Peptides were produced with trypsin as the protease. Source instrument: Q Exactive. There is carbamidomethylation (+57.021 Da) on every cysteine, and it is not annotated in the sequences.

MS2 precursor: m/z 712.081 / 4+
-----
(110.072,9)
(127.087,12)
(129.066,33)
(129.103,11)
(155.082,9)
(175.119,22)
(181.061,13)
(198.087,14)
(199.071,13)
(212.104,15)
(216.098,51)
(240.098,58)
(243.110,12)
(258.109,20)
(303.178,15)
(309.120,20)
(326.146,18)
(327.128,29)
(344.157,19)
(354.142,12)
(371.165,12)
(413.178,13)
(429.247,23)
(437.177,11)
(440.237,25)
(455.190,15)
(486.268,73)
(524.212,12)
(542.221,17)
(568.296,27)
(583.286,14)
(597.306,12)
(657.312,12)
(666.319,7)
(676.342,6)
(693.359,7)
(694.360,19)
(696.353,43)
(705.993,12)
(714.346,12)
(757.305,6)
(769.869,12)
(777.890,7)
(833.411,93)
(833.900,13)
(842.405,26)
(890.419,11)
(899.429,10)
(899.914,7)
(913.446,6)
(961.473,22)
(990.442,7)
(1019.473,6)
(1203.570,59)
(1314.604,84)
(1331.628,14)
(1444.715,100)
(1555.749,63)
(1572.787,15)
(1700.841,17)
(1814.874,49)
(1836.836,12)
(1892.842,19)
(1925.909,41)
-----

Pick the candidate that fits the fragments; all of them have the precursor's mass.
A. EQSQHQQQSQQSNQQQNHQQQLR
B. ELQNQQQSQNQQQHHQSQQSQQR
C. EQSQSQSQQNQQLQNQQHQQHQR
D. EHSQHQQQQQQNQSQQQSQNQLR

C, sequence EQSQSQSQQNQQLQNQQHQQHQR.

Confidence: near certain, 99%
Interpreted peaks: imm(H) 110.072; y1 175.119; int. QS-H2O 198.087; int. QS 216.098; b2-H2O 240.098; int. QN 243.110; b2 258.109; y2 303.178; int. QSQ-H2O 326.146; b3-H2O 327.128; int. QSQ 344.157; int. QQN 371.165; y3 440.237; b4-H2O 455.190; b5-H2O 542.221; y4 568.296; y10^2 666.319; y5 696.353; y11-NH3^2 714.346; b7-H2O 757.305; y6 833.411; y13-NH3^2 842.405; y14-NH3^2 899.429; y7 961.473; y9 1203.570; y10-NH3 1314.604; y10 1331.628; y11 1444.715; y12-NH3 1555.749; y12 1572.787; y13 1700.841; y14 1814.874; y15-NH3 1925.909